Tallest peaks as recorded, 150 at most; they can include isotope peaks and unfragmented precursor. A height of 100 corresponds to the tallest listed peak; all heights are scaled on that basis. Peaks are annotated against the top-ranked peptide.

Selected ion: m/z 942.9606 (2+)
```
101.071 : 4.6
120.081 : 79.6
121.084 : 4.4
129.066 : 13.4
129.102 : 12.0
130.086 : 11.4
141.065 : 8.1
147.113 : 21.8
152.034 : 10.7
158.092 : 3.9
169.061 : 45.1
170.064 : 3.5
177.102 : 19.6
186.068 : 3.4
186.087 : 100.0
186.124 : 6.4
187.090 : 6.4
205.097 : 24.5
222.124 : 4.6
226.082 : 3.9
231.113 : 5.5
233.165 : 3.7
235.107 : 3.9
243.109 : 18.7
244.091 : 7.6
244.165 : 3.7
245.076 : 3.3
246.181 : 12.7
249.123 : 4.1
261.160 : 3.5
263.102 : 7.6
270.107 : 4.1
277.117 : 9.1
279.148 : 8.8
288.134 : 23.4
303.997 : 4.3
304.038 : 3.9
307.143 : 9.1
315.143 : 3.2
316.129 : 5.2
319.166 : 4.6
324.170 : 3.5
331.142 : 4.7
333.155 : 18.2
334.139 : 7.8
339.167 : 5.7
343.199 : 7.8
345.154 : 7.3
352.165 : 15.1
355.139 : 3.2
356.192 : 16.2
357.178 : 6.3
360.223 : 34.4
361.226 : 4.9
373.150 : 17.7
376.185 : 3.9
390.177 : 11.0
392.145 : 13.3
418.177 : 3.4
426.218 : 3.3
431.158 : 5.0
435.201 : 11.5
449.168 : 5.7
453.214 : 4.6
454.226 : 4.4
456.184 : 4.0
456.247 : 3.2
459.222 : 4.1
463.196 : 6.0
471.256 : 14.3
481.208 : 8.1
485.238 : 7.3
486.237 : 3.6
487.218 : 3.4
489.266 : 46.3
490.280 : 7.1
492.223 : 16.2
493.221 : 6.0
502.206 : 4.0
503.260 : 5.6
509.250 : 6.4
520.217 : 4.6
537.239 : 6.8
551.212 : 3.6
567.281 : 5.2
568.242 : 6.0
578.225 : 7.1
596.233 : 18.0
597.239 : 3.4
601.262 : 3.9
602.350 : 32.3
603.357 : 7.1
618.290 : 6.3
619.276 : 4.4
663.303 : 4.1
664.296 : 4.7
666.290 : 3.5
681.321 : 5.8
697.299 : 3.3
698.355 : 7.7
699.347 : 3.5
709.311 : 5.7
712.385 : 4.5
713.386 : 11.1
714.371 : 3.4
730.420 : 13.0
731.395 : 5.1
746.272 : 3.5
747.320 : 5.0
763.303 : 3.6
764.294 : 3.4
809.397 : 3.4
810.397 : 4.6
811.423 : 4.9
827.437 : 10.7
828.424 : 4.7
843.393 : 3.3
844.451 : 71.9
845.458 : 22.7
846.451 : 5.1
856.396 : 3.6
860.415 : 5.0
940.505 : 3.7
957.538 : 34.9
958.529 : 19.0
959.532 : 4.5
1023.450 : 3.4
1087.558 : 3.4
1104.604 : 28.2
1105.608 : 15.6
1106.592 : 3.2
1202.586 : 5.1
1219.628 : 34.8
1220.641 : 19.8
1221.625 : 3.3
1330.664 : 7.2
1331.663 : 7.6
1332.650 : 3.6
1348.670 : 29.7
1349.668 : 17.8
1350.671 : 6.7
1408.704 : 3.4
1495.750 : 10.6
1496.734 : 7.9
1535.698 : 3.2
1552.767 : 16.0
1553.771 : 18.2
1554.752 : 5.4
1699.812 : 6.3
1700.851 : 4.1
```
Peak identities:
147.113: y1 +K
246.181: y2 +V
360.223: y3 +N
489.266: y4 +E
602.350: y5 +I
844.451: y7 +NQ
957.538: y8 +I
1104.604: y9 +F
1219.628: y10 +D
1348.670: y11 +E
1495.750: y12 +F
1552.767: y13 +G
186.087: b2 +GQ
333.155: b3 +F
390.177: b4 +G
537.239: b5 +F
666.290: b6 +E
129.102: y1-18
130.086: y1-17
343.199: y3-17
471.256: y4-18
713.386: y6-17
940.505: y8-17
1330.664: y11-18
169.061: b2-17
315.143: b3-18
316.129: b3-17
373.150: b4-17
520.217: b5-17
763.303: b7-18
764.294: b7-17
1023.450: b9-18
158.092: a2
509.250: a5
177.102: int FG-28
205.097: int FG
226.082: int EN-18
233.165: int FI-28
235.107: int DF-28
243.109: int NQ
244.091: int EN
245.076: int ED
249.123: int FE-28
261.160: int FI
263.102: int DF
277.117: int FE
334.139: int GFE
339.167: int IEN-18
352.165: int FGF
356.192: int INQ
357.178: int IEN
376.185: int DFI
392.145: int FED
449.168: int GFED
456.247: int IENV
481.208: int FGFE
485.238: int NQIE
503.260: int FINQ
101.071: immonium Q
120.081: immonium F
121.084: immonium F+i
170.064: b2-17+i
187.090: b2+i
361.226: y3+i
486.237: int NQIE+i
603.357: y5+i
845.458: y7+i
1105.608: y9+i
1220.641: y10+i
1331.663: y11-18+i
1349.668: y11+i
1350.671: y11+2i
1553.771: y13+i
Proposed sequence: GQFGFEDFINQIENVK
Match confidence: near certain, 99%
Lower-ranked matches: nothing close
Formula: C86H125N21O27 | Calculated mass: 1883.9054 Da | Intensity explained: 71% | Bonds covered: 13 of 15 | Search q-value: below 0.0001 | Protein's organism: Helicobacter cinaedi | Order not fixed by the main ion series: G1-Q2, N10-Q11

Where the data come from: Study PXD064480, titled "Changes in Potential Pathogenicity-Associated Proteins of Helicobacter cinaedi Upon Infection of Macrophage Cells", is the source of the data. Organism(s): Helicobacter cinaedi CCUG 18818 = ATCC BAA-847. Recorded for this sample: strain: ATCC BAA-847. Enzyme used for proteolysis: trypsin. The instrument was Q Exactive HF.